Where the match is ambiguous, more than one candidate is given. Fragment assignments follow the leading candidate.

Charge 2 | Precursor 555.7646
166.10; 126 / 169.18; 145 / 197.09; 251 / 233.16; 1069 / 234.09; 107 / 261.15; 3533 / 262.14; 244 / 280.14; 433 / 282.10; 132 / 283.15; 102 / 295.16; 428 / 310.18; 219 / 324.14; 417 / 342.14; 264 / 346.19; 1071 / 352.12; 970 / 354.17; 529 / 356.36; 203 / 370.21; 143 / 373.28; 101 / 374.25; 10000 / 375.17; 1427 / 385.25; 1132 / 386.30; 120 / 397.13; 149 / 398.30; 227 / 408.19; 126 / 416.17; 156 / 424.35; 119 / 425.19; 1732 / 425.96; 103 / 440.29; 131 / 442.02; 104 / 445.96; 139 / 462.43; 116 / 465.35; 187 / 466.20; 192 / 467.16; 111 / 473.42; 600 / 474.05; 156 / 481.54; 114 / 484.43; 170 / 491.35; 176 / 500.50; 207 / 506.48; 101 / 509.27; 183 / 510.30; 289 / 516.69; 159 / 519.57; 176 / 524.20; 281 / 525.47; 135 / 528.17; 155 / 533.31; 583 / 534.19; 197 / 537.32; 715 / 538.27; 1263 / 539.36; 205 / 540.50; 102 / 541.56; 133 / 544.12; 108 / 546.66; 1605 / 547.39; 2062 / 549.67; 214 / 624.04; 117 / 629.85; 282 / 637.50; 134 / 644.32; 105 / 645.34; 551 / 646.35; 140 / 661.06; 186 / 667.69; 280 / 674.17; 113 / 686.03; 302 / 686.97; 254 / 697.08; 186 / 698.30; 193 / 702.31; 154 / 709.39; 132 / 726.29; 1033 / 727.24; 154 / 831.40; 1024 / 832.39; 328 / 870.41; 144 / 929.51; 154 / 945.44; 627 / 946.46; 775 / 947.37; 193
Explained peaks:
280.14: y2
385.25: b3
386.30: b3 M+1
546.66: precursor-H2O++
645.34: b5
646.35: b5 M+1
726.29: y6
727.24: y6 M+1
831.40: b7
832.39: b7 M+1
945.44: b8
Candidates:
1) RVEPYGENF | 0.99
Theoretical neutral mass: 1109.5142 Da
Mass error: +0.4 ppm
Cleavages seen: 4 of 8
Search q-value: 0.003
From protein: Apolipoprotein A-IV (APOA4, P06727)
Location: 306-314
Precursor neutral mass: 1109.515 Da
Cleavage: one end was not made by the enzyme

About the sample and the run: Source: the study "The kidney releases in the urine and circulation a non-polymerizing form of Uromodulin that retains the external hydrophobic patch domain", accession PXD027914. The specimen is from Homo sapiens. Sample conditions: method: Orbitrap Fusion Lumos, chymotrypsin digest, CID. The protease used was chymotrypsin. Fragmentation by CID. Fragment m/z values are accurate only to about 0.5.